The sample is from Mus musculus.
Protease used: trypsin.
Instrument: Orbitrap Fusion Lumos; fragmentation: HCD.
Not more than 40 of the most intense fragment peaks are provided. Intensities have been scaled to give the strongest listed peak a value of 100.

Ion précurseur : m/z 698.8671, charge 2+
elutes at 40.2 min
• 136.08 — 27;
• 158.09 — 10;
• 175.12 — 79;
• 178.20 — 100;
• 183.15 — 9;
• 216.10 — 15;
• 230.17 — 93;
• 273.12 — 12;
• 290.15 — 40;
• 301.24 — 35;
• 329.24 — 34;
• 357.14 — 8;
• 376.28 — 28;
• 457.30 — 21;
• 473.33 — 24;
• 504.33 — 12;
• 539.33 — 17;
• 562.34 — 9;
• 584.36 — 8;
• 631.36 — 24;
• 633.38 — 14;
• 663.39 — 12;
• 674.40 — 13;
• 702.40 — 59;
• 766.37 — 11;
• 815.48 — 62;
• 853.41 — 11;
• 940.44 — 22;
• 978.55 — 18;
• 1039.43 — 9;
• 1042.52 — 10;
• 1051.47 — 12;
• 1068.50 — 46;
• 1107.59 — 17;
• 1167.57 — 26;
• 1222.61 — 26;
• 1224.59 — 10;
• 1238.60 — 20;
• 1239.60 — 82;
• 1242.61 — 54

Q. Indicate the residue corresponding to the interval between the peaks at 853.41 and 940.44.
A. With a residue mass of 87.03, serine (S) matches the gap of 87.03.

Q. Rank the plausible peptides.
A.
  (+229.16)-VQSSALYEDR, probability 99%

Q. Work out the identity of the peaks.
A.
| m/z | ion |
|---|---|
| 175.12 | y1 +R |
| 290.15 | y2 +D |
| 766.37 | y6 |
| 853.41 | y7 +S |
| 940.44 | y8 +S |
| 1068.50 | y9 +Q |
| 329.24 | b1 +(+229.16)-V |
| 457.30 | b2 +Q |
| 631.36 | b4 +SS |
| 702.40 | b5 +A |
| 815.48 | b6 +L |
| 978.55 | b7 +Y |
| 1107.59 | b8 +E |
| 1222.61 | b9 +D |
| 158.09 | y1-NH3 |
| 273.12 | y2-NH3 |
| 1051.47 | y9-NH3 |
| 301.24 | a1 |
| 674.40 | a5 |
| 216.10 | int(QS) |
| 136.08 | imm(Y) |
| 230.17 | tag ion |